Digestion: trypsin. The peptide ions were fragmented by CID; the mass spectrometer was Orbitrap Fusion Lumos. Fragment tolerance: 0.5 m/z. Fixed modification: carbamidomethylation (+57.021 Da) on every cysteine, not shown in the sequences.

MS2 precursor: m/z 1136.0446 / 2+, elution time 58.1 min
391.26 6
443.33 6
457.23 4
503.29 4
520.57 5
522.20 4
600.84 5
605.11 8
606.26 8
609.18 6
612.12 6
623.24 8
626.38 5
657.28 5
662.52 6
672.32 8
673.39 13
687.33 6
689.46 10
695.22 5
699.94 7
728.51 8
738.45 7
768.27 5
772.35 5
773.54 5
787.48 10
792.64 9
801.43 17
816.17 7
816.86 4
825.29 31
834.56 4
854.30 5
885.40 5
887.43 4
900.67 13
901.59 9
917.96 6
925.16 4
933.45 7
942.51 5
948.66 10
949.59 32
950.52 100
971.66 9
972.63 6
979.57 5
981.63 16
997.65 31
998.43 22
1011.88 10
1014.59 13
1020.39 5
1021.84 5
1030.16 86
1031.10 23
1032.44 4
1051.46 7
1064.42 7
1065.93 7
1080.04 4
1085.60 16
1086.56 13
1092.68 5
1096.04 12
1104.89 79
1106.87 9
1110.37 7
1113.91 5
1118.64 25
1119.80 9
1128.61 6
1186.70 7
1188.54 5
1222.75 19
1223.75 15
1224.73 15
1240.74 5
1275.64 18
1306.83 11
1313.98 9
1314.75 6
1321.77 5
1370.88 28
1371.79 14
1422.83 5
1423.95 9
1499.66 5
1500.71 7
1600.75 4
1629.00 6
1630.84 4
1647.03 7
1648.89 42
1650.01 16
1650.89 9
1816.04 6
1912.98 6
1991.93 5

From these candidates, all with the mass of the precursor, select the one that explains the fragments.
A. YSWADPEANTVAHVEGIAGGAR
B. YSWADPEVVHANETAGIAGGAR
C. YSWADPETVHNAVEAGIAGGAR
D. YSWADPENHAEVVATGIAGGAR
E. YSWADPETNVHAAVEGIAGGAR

YSWADPETVHNAVEAGIAGGAR, choice C.

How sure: very high, 99%
Labelled peaks:
- 672.32: y8
- 801.43: y9
- 900.67: y10
- 971.66: y11
- 1085.60: y12
- 1222.75: y13
- 612.12: y13++
- 1321.77: y14
- 1422.83: y15
- 1648.89: y17
- 825.29: y17++
- 623.24: b5
- 950.52: b8
- 1186.70: b10
- 1630.84: y17-H2O
- 901.59: y10 isotope
- 972.63: y11 isotope
- 1086.56: y12 isotope
- 1223.75: y13 isotope
- 1650.01: y17 isotope